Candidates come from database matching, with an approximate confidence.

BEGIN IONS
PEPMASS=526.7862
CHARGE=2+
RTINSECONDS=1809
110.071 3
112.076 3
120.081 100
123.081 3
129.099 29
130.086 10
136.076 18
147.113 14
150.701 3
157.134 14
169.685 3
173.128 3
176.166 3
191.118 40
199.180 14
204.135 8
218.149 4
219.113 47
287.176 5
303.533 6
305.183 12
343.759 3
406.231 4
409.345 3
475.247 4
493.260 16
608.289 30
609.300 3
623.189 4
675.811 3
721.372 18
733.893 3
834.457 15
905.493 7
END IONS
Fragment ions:
147.113: y1 +K
204.135: y2 +G
305.183: y3 +T
406.231: y4 +T
493.260: y5 +S
608.289: y6 +D
721.372: y7 +I
834.457: y8 +L
905.493: y9 +A
219.113: b2 +FA
130.086: y1-NH3
475.247: y5-H2O
191.118: a2
120.081: immonium F
Assignment: FALIDSTTGK, probability 99%
PTMs: none | Calculated mass: 1051.5550 Da | Precursor error: +2.7 ppm | Share of listed intensity explained: 71% | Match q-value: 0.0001 | Taxon: Pyrococcus furiosus

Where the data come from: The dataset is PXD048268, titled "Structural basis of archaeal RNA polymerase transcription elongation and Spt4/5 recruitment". The sample was sourced from Pyrococcus furiosus. The proteins were cleaved with trypsin. The spectra were recorded on Q Exactive HF.